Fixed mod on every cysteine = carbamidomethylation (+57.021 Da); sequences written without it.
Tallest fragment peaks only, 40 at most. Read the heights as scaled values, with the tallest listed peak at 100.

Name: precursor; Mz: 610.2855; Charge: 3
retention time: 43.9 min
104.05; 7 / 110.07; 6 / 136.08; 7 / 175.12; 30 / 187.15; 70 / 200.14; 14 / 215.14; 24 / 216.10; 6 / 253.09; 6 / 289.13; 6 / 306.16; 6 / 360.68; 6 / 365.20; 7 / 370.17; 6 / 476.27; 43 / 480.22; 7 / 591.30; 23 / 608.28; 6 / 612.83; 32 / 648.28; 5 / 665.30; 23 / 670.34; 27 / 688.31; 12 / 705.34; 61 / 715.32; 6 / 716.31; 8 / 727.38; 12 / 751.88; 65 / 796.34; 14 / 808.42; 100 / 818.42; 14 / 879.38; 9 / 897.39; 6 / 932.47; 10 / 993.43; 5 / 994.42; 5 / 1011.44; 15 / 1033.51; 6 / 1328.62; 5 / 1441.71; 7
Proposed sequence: NIHDQGMTNINDGLMR
Chance of being right: 99%
Modifications: none | Chemical formula: C73H121N25O26S2 | Bond coverage: 12 of 15 | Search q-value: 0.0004 | Protein: Inter-alpha-trypsin inhibitor heavy chain H3 (ITIH3, A0A6J2CIA4) | Residues: 353-368 | Taxon: Zalophus californianus | Observed mass: 1827.835 Da | Stretches of unproven order: N1-H3, G13-L14
Matched peaks: 104.05 immonium M, 110.07 immonium H, 175.12 y1, 200.14 a2, 216.10 TN internal, 253.09 HD internal, 289.13 y2-NH3, 306.16 y2, 365.20 b3, 476.27 y4, 480.22 b4, 591.30 y5, 608.28 b5, 648.28 b6-NH3, 665.30 b6, 688.31 y6-NH3, 705.34 y6, 796.34 b7, 818.42 y7, 879.38 b8-H2O, 897.39 b8, 932.47 y8, 993.43 b9-H2O, 994.42 b9-NH3, 1011.44 b9, 1033.51 y9

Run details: This one is from Zalophus californianus. Cleavage enzyme: trypsin. Mass spectrometer used: Orbitrap Fusion Lumos.